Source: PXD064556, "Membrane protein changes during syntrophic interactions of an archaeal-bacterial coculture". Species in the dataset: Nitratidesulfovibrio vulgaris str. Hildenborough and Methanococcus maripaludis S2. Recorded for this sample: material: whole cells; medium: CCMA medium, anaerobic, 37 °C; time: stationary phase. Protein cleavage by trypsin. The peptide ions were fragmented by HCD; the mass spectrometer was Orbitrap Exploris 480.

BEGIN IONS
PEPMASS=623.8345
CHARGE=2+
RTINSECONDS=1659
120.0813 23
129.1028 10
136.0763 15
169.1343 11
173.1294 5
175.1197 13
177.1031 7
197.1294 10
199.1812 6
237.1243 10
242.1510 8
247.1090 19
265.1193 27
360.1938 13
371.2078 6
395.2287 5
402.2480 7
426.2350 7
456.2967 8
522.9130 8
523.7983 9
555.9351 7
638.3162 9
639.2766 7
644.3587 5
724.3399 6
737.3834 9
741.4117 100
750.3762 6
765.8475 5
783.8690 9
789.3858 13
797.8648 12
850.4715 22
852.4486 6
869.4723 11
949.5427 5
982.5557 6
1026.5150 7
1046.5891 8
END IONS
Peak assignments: {"136.0763": "immonium Y", "175.1197": "y1", "237.1243": "a2", "242.1510": "LQ internal", "247.1090": "b2-H2O", "265.1193": "b2", "360.1938": "b3-H2O", "371.2078": "y7^2", "456.2967": "y4", "644.3587": "y6", "741.4117": "y7", "852.4486": "y8-NH3", "869.4723": "y8", "982.5557": "y9"}
Possible peptides:
1. YTLQPGMPALR	90%
Modifications: none
Chemical formula: C56H91N15O15S
Calculated mass: 1245.6540 Da
Intensity explained: 52%
Cleavages seen: 6 of 10
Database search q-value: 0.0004
Protein match: Aminotransferase (DVU_0392, Q72F23)
Position in protein: 65-75
Measured neutral mass: 1245.654 Da
Order not shown by the fragments: Y1-T2, G6-M7, P8-L10
Probable second peptide in the scan: VTPVLVTQDFK, charge 2, m/z 623.86; its peaks: y5 638.3162, y6 737.3834, y7 850.4715, y8 949.5427, y9 1046.5891